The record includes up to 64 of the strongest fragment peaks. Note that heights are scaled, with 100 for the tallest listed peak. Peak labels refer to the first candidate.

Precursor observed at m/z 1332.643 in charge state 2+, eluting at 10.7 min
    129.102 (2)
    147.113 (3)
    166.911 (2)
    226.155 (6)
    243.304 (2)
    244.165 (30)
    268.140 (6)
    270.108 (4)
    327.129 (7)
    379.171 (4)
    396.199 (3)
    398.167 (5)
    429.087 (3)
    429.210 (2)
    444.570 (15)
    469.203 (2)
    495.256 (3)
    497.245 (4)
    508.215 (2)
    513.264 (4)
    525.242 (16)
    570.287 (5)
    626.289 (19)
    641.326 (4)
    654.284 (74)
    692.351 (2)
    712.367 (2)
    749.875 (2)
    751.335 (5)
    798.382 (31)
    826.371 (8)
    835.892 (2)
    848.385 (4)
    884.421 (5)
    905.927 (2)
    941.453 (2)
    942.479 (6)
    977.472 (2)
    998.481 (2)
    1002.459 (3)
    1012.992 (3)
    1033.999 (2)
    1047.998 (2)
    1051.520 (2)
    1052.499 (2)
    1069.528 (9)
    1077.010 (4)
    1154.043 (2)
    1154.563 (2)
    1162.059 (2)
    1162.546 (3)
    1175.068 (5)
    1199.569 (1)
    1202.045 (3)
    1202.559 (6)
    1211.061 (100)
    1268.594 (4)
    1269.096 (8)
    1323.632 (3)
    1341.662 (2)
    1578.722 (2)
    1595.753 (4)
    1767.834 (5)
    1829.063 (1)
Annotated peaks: {"1211.061": "b24++", "654.284": "b5+", "798.382": "b14++", "244.165": "y2+", "626.289": "a5+", "525.242": "b4+", "1069.528": "y12+", "327.129": "GPGD internal", "268.140": "b2+", "226.155": "y2-H2O+", "1202.559": "b24-NH3++", "570.287": "y6+", "751.335": "b6+", "513.264": "y5+", "1595.753": "b14+", "270.108": "PGD internal", "641.326": "y7+", "379.171": "b3-NH3+", "497.245": "a4+", "848.385": "b7+", "1002.459": "b9+", "147.113": "y1+", "495.256": "y5-H2O+", "1323.632": "p-H2O++", "396.199": "b3+", "129.102": "y1-H2O+", "1578.722": "b14-NH3+", "712.367": "y8+", "905.927": "b16++", "1047.998": "b20++", "1051.520": "y12-H2O+", "1052.499": "y12-NH3+", "508.215": "b4-NH3+"}
Putative peptide: (pyro)-QRQEEPPPGPQRPDQSAAAAGPGDPK
P(correct): 99%
Calculated monoisotopic mass: 2663.2688 Da; Cleavages seen: 15 of 25; Source protein: Telomerase RNA component interacting RNase (TRIR, Q9BQ61); Residues: 79-104; Order not fixed by the main ion series: Q1-R2, P8-G9, P10-D14, Q15-S16, P22-D24

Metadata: Sample organism: Homo sapiens. Proteins were subjected to digestion with trypsin. Acquired with HCD fragmentation.